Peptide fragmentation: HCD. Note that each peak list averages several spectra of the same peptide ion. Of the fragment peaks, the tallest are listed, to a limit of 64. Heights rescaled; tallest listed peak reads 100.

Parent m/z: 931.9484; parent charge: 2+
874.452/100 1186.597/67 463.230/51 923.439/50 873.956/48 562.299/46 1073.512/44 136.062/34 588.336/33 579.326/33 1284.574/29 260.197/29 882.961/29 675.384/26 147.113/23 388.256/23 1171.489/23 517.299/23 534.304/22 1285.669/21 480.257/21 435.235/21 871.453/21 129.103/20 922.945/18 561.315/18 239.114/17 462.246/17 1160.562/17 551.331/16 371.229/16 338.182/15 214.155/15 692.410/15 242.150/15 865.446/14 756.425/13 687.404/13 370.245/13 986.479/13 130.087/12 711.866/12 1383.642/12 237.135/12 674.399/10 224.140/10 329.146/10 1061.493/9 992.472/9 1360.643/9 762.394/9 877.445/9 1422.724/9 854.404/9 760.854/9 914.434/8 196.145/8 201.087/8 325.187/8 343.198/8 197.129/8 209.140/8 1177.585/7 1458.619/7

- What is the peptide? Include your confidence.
  QLTHVLSDDS[Phospho]VAEQLK
Estimated confidence: 0.99

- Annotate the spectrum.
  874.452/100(n/a) 1186.597/67(y11-98) 463.230/51(b4-17) 923.439/50(precursor-17^2) 873.956/48(n/a) 562.299/46(b5-17) 1073.512/44(y10-98) 136.062/34(n/a) 588.336/33(y5) 579.326/33(b5) 1284.574/29(y11) 260.197/29(y2) 882.961/29(precursor-98^2) 675.384/26(b6-17) 147.113/23(y1) 388.256/23(y3) 1171.489/23(y10) 517.299/23(y4) 534.304/22(n/a) 1285.669/21(y12-98) 480.257/21(b4) 435.235/21(n/a) 871.453/21(y8-98) 129.103/20(y1-18) 922.945/18(precursor-18^2) 561.315/18(b5-18) 239.114/17(internal-TH) 462.246/17(b4-18) 1160.562/17(n/a) 551.331/16(a5) 371.229/16(y3-17) 338.182/15(internal-THV) 214.155/15(a2) 692.410/15(b6) 242.150/15(b2) 865.446/14(n/a) 756.425/13(y7-98) 687.404/13(y6) 370.245/13(y3-18) 986.479/13(y9-98) 130.087/12(y1-17) 711.866/12(y13-98^2) 1383.642/12(y12) 237.135/12(internal-HV) 674.399/10(b6-18) 224.140/10(b2-18) 329.146/10(internal-AEQ) 1061.493/9(n/a) 992.472/9(b9-17) 1360.643/9(n/a) 762.394/9(n/a) 877.445/9(b8-17) 1422.724/9(y13-98) 854.404/9(y7) 760.854/9(y13^2) 914.434/8(n/a) 196.145/8(n/a) 201.087/8(internal-AE) 325.187/8(b3-18) 343.198/8(b3) 197.129/8(n/a) 209.140/8(internal-HV-28) 1177.585/7(b11-98) 1458.619/7(b13-17)

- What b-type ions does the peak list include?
  b2, b3, b4, b5 and b6.

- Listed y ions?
  y1, y2, y3, y4, y5, y6, y7, y10, y11, y12 and y13.

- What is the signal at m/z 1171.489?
  m/z 1171.489 is identified as y10, representing the last 10 residues (SDDSVAEQLK), charge 1+.

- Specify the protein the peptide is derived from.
  Multiphosphoryl transfer protein (fruB, P69811), residues 112 to 127.